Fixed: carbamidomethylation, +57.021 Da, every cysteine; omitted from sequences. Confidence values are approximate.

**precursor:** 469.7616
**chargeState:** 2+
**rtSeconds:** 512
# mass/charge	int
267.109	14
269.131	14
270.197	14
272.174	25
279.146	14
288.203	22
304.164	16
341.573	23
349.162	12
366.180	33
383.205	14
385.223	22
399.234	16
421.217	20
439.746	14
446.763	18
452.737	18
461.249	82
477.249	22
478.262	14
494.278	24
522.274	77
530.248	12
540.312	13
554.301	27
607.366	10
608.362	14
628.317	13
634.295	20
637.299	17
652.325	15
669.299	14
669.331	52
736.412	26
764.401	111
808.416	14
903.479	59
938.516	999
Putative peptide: LRDHIER
Posterior probability: 0.95
Elemental formula: C39H67N15O12 | Theoretical neutral mass: 937.5094 Da | Mass error: -0.8 ppm | Matched intensity: 77% | Protein: DEAD-box RNA helicase-like protein (CCNA_01546, A0A0H3C896) | Species: Caulobacter vibrioides | Order not shown by the fragments: L1-R2
Fragment assignments: [(304.164, "y2"), (554.301, "y4"), (669.331, "y5"), (270.197, "b2"), (385.223, "b3"), (522.274, "b4"), (764.401, "b6"), (399.234, "y3-H2O"), (808.416, "y6-NH3"), (736.412, "a6"), (461.249, "p-NH3++"), (938.516, "p"), (366.180, "internal DHI")]

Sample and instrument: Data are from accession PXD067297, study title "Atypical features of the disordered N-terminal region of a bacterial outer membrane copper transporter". In terms of species, the sample is from Caulobacter vibrioides NA1000. Sample conditions: strain: NA1000; medium: PYE. The protease here was trypsin. Instrument: timsTOF Pro.